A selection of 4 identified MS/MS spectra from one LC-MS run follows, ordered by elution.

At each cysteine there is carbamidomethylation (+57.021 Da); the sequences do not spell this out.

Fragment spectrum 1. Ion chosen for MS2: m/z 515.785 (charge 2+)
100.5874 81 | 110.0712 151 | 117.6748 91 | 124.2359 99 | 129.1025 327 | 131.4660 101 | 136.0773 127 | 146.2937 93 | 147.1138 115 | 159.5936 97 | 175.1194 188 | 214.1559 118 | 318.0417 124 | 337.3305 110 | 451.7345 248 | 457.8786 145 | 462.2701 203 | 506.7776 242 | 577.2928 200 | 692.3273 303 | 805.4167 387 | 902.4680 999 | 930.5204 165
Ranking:
1) KPLDN(deam)SSIR - 99%
Share of listed intensity explained: 59%
Neutral mass: 1029.555 Da
Residues whose order the peaks leave open: S6-I8
Fragment matches:
175.12  y1
451.73  y8^2
462.27  y4
506.78  p-18^2
577.29  y5
692.33  y6
805.42  y7
902.47  y8

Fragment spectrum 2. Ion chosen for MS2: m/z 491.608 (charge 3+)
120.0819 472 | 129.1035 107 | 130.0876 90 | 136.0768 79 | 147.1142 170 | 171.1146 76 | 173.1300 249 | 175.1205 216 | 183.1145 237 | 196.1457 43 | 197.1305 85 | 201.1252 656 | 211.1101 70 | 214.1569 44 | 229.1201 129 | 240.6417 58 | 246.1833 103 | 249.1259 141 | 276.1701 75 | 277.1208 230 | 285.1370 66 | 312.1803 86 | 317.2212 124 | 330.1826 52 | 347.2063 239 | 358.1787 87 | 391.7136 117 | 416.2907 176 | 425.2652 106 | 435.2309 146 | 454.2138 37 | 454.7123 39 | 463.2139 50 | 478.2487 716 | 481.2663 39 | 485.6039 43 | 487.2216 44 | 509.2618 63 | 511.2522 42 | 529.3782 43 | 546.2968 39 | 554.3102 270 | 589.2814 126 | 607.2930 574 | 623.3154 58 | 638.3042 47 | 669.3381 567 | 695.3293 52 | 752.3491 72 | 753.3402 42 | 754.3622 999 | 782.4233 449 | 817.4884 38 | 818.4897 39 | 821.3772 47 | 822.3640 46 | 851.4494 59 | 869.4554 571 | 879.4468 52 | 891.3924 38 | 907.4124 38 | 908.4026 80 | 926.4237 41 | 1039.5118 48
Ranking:
1) QIFHEGGSSIVAVK isolated at M+1 - 90%
Share of listed intensity explained: 16%
Neutral mass: 1471.802 Da (M+1 peak)
Residues whose order the peaks leave open: Q1-E5, G6-S9
Fragment matches:
120.08  imm F
129.10  y1-18
130.09  y1-17
147.11  y1
214.16  a2
246.18  y2
317.22  y3
416.29  y4
463.21  b9-18^2
529.38  y5
638.30  b5-17
752.35  b7-17
817.49  y9
818.49  y9 iso1

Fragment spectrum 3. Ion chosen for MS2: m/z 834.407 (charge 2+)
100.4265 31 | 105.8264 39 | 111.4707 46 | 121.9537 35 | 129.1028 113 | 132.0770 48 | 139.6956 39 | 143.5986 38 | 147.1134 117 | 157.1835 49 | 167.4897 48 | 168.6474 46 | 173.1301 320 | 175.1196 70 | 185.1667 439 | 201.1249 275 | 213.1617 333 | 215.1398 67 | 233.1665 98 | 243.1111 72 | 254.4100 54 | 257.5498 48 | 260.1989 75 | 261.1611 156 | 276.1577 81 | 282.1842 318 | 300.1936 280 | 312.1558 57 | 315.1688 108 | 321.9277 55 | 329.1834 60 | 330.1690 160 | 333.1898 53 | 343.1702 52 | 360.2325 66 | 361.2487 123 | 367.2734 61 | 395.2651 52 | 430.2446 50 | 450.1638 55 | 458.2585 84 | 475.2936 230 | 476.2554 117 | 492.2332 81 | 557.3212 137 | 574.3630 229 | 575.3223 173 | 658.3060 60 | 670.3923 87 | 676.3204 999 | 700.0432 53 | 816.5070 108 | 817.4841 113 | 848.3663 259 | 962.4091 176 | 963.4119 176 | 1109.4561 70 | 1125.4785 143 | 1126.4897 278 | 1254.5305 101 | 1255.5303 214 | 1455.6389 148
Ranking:
1) LVSIEYNGDPSSEEK isolated at M+1 - 99%
Share of listed intensity explained: 61%
Neutral mass: 1666.799 Da (M+1 peak)
Residues whose order the peaks leave open: L1-V2, G8-D9, P10-S11, S12-E13
Fragment matches:
129.10  y1-18
147.11  y1
173.13  int. SI-28
185.17  a2
201.12  int. SI
213.16  b2
276.16  y2
282.18  b3-18
300.19  b3
312.16  int. SIE-18
330.17  int. SIE
395.27  b4-18
450.16  int. YNGD
492.23  y4
658.31  y6-18
676.32  y6
848.37  y8
962.41  y9
963.41  y9 iso1
1125.48  y10
1126.49  y10 iso1
1254.53  y11
1255.53  y11 iso1

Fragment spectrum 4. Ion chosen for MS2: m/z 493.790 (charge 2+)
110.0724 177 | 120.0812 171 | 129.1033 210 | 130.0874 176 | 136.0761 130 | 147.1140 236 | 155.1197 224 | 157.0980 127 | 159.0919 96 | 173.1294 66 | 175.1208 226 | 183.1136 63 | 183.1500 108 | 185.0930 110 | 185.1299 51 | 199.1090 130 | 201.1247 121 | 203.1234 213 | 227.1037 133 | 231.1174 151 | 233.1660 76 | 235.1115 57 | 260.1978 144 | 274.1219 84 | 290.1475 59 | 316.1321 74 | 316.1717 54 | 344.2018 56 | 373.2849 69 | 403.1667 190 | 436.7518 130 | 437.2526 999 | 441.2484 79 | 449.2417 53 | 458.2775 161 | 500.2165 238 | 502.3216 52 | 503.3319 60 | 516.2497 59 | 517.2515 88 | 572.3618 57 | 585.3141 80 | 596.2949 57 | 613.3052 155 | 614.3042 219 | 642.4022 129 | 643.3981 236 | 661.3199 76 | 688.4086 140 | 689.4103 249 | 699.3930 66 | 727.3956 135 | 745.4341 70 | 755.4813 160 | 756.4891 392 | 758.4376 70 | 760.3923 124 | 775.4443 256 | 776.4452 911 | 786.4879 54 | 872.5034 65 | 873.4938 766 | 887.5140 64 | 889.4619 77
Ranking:
1) IPSWEILK isolated at M+1 - 90%
Share of listed intensity explained: 41%
Neutral mass: 985.565 Da (M+1 peak)
Residues whose order the peaks leave open: none
Fragment matches:
129.10  y1-18
130.09  y1-17
147.11  y1
159.09  imm W
183.15  a2
260.20  y2
373.28  y3
436.75  y7^2
437.25  y7^2 iso1
502.32  y4
613.31  b5
614.30  b5 iso1
688.41  y5
689.41  y5 iso1
775.44  y6
776.45  y6 iso1
872.50  y7

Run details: Protein digestion was performed with trypsin. The fragmentation method was HCD, and the measurements were made on Orbitrap Fusion Lumos.